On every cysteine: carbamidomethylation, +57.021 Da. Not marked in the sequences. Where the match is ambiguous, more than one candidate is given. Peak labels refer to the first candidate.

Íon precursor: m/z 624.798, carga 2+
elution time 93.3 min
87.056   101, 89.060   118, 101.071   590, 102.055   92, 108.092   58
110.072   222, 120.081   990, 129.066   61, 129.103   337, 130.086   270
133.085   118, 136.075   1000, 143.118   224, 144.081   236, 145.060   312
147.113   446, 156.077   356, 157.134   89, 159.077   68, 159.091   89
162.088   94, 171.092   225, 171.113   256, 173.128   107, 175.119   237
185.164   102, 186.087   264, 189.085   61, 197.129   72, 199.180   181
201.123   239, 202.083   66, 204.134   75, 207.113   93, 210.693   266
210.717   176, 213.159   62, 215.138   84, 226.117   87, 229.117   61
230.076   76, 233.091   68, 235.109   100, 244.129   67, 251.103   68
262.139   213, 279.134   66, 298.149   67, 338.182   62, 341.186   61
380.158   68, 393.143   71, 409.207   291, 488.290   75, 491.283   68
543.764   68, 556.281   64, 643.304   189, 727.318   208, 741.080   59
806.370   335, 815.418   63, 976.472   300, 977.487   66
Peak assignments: 147.113 is y1 +K, 262.139 is y2 +D, 409.207 is y3 +F, 556.281 is y4 +F, 643.304 is y5 +S, 806.370 is y6 +Y, 976.472 is y8 +GL, 145.060 is b2 +SG, 129.103 is y1-H2O, 130.086 is y1-NH3, 244.129 is y2-H2O, 543.764 is y9-H2O++, 143.118 is int. GL-CO, 171.113 is int. GL, 186.087 is int. GQ, 207.113 is int. SF-CO, 233.091 is int. YS-H2O, 235.109 is int. SF, 251.103 is int. YS, 101.071 is imm(Q), 120.081 is imm(F), 136.075 is imm(Y), 977.487 is y8 iso1
Best hit: SGQGLYSFFDK - 0.99
PTMs: none | Share of listed intensity explained: 58% | Backbone bonds with an ion: 8 of 10

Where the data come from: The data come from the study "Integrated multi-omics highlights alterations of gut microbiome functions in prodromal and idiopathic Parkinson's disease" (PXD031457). Sample conditions: organism: human gut metagenome; material: feces. Proteins were subjected to digestion with trypsin. MS instrument: Q Exactive HF.